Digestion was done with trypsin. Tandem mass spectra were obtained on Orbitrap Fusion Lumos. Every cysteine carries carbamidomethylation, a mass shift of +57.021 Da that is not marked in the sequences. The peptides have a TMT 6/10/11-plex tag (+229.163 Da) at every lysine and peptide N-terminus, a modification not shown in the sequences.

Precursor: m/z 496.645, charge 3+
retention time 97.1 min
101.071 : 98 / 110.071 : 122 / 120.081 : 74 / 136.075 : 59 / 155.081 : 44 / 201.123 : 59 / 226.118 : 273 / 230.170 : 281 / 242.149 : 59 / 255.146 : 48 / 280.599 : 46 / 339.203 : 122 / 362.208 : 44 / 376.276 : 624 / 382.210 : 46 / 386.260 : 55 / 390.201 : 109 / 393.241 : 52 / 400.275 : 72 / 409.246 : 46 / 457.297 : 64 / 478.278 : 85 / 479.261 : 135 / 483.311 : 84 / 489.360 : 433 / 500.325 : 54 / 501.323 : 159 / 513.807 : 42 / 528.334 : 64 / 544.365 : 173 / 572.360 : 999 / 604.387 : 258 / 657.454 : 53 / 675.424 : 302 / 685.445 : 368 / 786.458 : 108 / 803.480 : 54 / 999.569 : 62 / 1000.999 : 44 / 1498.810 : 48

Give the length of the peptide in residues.
Peptide length = 10 residues.

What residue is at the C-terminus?
The residue is lysine (K).

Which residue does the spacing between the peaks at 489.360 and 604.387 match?
The observed gap, 115.027, agrees with the residue mass of aspartate (D), 115.027.

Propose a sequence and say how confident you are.
GITALQADIK - 99%

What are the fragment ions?
mz,ion
376.276,y1
489.360,y2
604.387,y3
675.424,y4
803.480,y5
400.275,b2
501.323,b3
572.360,b4
685.445,b5
999.569,b8
786.458,y5-NH3
393.241,y5-H2O++
483.311,b3-H2O
544.365,a4
657.454,a5
242.149,internal LQ
101.071,immonium Q
230.170,cleaved tag

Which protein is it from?
polyribonucleotide nucleotidyltransferase (PNPT1, A0ABI7VQZ0), residues 537 to 546.

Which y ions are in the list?
y1, y2, y3, y4 and y5.